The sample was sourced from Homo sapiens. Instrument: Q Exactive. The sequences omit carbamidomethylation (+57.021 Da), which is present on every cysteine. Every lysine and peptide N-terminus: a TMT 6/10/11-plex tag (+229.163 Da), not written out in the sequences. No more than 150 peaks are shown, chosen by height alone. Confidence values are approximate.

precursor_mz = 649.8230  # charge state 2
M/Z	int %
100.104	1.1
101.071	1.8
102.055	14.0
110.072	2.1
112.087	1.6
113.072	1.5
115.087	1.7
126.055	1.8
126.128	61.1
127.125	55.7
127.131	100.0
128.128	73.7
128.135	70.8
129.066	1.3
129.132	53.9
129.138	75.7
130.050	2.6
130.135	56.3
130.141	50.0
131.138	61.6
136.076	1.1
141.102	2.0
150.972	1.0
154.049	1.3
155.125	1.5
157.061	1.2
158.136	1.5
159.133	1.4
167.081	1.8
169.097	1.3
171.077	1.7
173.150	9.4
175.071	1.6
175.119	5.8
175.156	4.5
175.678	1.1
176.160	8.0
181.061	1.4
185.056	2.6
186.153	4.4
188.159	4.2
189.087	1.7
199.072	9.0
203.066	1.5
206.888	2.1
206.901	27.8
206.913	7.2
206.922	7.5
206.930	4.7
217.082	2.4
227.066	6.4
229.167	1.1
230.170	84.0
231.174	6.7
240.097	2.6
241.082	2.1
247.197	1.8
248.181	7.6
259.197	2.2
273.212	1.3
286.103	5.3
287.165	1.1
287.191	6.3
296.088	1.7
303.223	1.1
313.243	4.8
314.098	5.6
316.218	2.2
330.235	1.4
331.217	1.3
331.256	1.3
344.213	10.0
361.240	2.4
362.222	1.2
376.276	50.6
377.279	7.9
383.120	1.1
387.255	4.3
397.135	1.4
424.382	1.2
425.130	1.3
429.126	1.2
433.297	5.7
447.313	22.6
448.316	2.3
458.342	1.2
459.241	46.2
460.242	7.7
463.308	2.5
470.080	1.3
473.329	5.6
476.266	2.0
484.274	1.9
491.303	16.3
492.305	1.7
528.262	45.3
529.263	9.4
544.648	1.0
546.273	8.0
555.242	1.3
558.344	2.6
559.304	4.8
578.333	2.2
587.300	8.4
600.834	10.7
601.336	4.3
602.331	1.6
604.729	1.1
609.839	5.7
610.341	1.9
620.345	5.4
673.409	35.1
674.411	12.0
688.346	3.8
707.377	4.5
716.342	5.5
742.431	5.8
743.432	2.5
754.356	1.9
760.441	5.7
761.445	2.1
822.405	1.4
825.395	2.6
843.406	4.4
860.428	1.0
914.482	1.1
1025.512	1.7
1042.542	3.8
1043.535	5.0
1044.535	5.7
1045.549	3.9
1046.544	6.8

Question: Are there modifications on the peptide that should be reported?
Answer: Yes, the following: phosphorylation on S4.

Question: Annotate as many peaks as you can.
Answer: 376.276 y_1, 447.313 y_2, 673.409 y_4, 287.191 b_1, 344.213 b_2, 459.241 b_3, 558.344 y_3-H2O, 742.431 y_5-H3PO4, 914.482 y_7-H3PO4, 528.262 b_4-H3PO4, 754.356 b_6-H3PO4, 825.395 b_7-H3PO4, 259.197 a_1, 316.218 a_2, 600.834 parent-H3PO4++, 102.055 E immonium, 230.170 tag ion, 126.128 reporter ion, 127.125 reporter ion, 127.131 reporter ion, 128.128 reporter ion, 128.135 reporter ion, 129.132 reporter ion, 129.138 reporter ion, 130.135 reporter ion, 130.141 reporter ion, 131.138 reporter ion, 231.174 tag ion isotope, 377.279 y_1 isotope, 448.316 y_2 isotope, 460.242 b_3 isotope, 529.263 b_4-H3PO4 isotope, 601.336 parent-H3PO4++ isotope, 674.411 y_4 isotope, 743.432 y_5-H3PO4 isotope

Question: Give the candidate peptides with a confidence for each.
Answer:
1) GGDS[Phospho]PEAK [confident, 99%]

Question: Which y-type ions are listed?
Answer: y1, y2 and y4.

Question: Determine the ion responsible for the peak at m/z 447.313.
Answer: The peak at m/z 447.313 is the ion y_2, which here means the last 2 residues (AK), charge 1+.

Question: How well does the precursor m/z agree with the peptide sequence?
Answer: theoretical_mz=649.8233; error=-0.5 ppm.